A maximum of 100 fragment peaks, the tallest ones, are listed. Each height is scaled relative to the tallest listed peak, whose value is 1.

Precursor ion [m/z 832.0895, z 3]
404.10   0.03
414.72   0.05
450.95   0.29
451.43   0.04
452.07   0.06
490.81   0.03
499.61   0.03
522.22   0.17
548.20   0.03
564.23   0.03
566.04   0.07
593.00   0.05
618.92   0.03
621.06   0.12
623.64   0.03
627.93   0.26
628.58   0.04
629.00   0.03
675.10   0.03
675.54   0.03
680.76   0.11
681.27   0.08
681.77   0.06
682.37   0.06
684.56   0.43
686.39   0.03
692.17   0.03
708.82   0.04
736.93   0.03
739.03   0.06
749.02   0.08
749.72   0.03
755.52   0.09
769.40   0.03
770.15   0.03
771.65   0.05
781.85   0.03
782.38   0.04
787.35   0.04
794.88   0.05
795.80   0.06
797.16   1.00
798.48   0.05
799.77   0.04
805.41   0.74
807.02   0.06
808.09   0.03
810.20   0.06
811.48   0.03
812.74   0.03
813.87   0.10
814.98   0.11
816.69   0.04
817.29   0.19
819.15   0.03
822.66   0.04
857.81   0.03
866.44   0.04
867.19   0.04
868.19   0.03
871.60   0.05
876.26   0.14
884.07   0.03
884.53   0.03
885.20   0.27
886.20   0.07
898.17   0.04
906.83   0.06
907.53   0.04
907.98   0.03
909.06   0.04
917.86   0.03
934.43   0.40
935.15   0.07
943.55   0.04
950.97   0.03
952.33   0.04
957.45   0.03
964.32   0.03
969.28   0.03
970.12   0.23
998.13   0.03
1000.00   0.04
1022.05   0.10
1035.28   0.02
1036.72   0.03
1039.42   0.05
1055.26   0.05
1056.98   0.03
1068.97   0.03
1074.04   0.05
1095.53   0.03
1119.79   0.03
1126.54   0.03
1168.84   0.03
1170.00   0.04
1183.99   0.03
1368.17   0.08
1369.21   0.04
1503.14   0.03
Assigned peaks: 450.95: y1 | 566.04: y2 | 681.27: y3 | 885.20: y5 | 1055.26: b7 | 627.93: b9(2+) | 684.56: b10(2+) | 749.02: b11(2+) | 805.41: b12(2+) | 1022.05: b16(2+) | 810.20: y4-H2O | 817.29: b5-H2O | 886.20: y5 isotope
Interpretation: [TMTpro]-TAENDGYEAIQLGFDDK[TMTpro]
Confidence in the match: probable, 90%
Also possible: none
PTMs: a TMTpro tag on the N-terminus and a TMTpro tag on K17; Matched intensity: 34%; Bond coverage: 8 of 16; Observed mass: 2493.247 Da; Order taken from the database: T1-Y7, E8-A9, G13-F14

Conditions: Taxon: Bacillus phage SPO1. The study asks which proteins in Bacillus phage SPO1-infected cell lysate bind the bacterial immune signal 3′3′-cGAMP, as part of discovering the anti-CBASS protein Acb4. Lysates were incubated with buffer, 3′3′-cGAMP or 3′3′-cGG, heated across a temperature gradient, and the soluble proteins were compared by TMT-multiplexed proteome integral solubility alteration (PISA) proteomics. Recorded for this sample: material: phage-infected cell lysate; extract: soluble protein after heat treatment (PISA); multiplexed conditions: buffer control, 3′3′-cGAMP 200 µM, 3′3′-cGG 200 µM; heat gradient 48–58 °C. The digestion used trypsin. Setup: Orbitrap Eclipse, CID. Fragment masses are of low resolution, good to about 0.5 m/z.